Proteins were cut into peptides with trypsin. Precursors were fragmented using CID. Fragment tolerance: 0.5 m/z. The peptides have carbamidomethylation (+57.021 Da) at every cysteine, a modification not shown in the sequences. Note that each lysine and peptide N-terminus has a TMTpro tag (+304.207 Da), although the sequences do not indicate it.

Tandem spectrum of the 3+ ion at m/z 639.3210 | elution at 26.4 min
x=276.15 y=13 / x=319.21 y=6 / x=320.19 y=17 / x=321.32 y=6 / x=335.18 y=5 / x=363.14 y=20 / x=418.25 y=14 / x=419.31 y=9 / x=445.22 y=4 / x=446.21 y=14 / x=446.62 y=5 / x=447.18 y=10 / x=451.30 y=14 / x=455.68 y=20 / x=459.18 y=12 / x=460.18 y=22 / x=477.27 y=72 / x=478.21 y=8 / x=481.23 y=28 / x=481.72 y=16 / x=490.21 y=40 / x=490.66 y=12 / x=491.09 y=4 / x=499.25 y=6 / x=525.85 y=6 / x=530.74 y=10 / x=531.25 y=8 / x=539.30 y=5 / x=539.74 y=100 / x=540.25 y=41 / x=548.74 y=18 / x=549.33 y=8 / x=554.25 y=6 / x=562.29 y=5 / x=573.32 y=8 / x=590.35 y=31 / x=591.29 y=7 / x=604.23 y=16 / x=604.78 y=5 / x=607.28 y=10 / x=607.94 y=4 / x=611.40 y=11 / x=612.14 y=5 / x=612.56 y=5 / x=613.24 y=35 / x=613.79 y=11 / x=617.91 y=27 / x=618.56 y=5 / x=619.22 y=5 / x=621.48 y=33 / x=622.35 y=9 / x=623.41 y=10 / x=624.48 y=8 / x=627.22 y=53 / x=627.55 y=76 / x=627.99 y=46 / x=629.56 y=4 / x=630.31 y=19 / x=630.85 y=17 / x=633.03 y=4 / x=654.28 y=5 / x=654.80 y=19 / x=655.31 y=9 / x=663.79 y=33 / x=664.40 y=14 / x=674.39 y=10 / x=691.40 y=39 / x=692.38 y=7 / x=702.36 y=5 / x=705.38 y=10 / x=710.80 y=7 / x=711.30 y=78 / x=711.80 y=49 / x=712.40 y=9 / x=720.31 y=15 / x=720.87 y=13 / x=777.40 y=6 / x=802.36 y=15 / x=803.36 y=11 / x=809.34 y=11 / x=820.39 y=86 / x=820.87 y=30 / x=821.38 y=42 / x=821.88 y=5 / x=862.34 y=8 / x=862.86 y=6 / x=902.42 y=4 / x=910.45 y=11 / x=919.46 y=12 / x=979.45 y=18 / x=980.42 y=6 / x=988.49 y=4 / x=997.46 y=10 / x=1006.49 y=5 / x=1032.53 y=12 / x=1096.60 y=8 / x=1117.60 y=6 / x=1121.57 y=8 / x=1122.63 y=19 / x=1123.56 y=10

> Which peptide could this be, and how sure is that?
STNSDTSVETLNSTR
Certainty: 99%

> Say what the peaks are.
276.15 -> y2, 363.14 -> y3, 460.18 -> y8^2 or y4-NH3, 477.27 -> y4, 478.21 -> y4+i, 490.21 -> b7-H2O^2, 499.25 -> b7^2, 539.74 -> b8-H2O^2, 548.74 -> b8^2, 554.25 -> y10^2, 573.32 -> y5-NH3, 590.35 -> y5, 591.29 -> y5+i, 607.28 -> b3, 613.24 -> b9^2, 663.79 -> b10^2, 674.39 -> y6-NH3, 691.40 -> y6, 692.38 -> y6+i, 711.30 -> b11-H2O^2, 720.31 -> b11^2, 777.40 -> b12^2, 809.34 -> b5, 820.39 -> y7, 820.87 -> b13^2, 910.45 -> b6, 919.46 -> y8, 979.45 -> b7-H2O, 988.49 -> y9-H2O, 997.46 -> b7, 1006.49 -> y9, 1096.60 -> b8